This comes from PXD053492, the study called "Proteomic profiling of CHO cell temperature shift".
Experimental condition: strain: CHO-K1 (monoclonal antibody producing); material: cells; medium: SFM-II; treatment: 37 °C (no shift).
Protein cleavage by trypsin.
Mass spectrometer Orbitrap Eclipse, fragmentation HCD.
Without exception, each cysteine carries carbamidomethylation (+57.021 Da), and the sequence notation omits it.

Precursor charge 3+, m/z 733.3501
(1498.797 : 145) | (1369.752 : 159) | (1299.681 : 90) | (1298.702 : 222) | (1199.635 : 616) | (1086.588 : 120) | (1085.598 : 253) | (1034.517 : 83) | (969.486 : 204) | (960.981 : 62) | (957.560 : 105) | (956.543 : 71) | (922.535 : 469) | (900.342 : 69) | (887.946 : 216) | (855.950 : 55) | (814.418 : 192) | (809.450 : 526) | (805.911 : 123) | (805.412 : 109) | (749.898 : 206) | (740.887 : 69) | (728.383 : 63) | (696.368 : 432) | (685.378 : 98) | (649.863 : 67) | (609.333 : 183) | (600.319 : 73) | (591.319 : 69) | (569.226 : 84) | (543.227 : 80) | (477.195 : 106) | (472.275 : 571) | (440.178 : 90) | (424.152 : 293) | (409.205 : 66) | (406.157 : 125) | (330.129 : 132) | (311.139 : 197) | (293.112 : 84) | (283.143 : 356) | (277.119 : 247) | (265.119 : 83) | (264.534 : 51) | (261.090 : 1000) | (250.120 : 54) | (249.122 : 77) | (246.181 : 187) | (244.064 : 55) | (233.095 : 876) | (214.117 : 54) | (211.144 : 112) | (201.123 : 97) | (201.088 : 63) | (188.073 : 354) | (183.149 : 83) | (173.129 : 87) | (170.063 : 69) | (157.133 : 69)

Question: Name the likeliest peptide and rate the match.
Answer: MEYFEEAVNYLLSHPEVK, almost certain, 99%

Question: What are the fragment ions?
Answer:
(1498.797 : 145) y13+ | (1369.752 : 159) y12+ | (1299.681 : 90) ? | (1298.702 : 222) y11+ | (1199.635 : 616) y10+ | (1086.588 : 120) ? | (1085.598 : 253) y9+ | (1034.517 : 83) ? | (969.486 : 204) y16++ | (960.981 : 62) y16-NH3++ | (957.560 : 105) ? | (956.543 : 71) ? | (922.535 : 469) y8+ | (900.342 : 69) b7+ | (887.946 : 216) y15++ | (855.950 : 55) ? | (814.418 : 192) y14++ | (809.450 : 526) y7+ | (805.911 : 123) y14-NH3++ | (805.412 : 109) y14-H2O++ | (749.898 : 206) y13++ | (740.887 : 69) y13-H2O++ | (728.383 : 63) ? | (696.368 : 432) y6+ | (685.378 : 98) y12++ | (649.863 : 67) y11++ | (609.333 : 183) y5+ | (600.319 : 73) y10++ | (591.319 : 69) y5-H2O+ | (569.226 : 84) internal EYFE | (543.227 : 80) ? | (477.195 : 106) internal FEEA | (472.275 : 571) y4+ | (440.178 : 90) internal EYF | (424.152 : 293) b3+ | (409.205 : 66) ? | (406.157 : 125) internal FEE | (330.129 : 132) internal EEA | (311.139 : 197) internal YF | (293.112 : 84) internal EY | (283.143 : 356) internal YF-CO | (277.119 : 247) internal FE | (265.119 : 83) internal EY-CO | (264.534 : 51) ? | (261.090 : 1000) b2+ | (250.120 : 54) ? | (249.122 : 77) internal FE-CO | (246.181 : 187) y2+ | (244.064 : 55) ? | (233.095 : 876) a2+ | (214.117 : 54) internal VN | (211.144 : 112) ? | (201.123 : 97) internal LS | (201.088 : 63) internal EA | (188.073 : 354) ? | (183.149 : 83) ? | (173.129 : 87) internal LS-CO | (170.063 : 69) ? | (157.133 : 69) ?

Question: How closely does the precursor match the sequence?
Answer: The error is -5.3 ppm, given a calculated m/z of 733.3540.

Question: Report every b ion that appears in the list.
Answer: b2, b3 and b7.

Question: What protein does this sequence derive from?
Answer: Acyl-coenzyme A thioesterase 1 (LOC100772859, A0A8C2LJS3), residues 248 to 265 (other genes whose proteins hold it: 3).

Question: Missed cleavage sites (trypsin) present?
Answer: Missed sites: 0.